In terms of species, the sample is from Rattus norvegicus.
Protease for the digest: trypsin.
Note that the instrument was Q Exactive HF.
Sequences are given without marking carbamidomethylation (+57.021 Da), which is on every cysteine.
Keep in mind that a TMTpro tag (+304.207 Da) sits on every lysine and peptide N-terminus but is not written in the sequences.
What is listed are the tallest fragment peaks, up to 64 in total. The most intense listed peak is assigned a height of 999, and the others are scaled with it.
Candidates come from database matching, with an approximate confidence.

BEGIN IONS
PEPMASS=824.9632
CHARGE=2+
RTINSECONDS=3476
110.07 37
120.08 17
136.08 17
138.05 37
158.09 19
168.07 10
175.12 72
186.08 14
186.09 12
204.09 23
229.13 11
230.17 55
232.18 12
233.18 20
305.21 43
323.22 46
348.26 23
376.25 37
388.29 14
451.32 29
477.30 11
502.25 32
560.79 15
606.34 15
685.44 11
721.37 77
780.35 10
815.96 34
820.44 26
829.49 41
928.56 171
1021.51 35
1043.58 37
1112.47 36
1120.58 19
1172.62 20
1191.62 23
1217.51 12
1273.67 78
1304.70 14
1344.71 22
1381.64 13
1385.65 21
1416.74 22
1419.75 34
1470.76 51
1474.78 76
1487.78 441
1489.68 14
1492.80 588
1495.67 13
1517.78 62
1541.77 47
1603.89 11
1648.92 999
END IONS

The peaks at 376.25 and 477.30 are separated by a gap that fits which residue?
The observed gap, 101.05, agrees with the residue mass of threonine (T), 101.05.

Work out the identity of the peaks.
{"158.09": "y1-NH3", "175.12": "y1", "229.13": "y2-NH3", "305.21": "intact tag", "348.26": "a1", "376.25": "b1", "477.30": "b2", "606.34": "b3", "685.44": "y7", "721.37": "b4", "815.96": "prec-H2O^2", "820.44": "b5", "829.49": "y9", "928.56": "y10", "1021.51": "b8", "1043.58": "y11", "1120.58": "b9", "1172.62": "y12", "1191.62": "b10", "1273.67": "y13", "1304.70": "b11", "1648.92": "prec"}

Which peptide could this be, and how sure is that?
ATEDVGSGVALVAR
Certainty: confident, 99%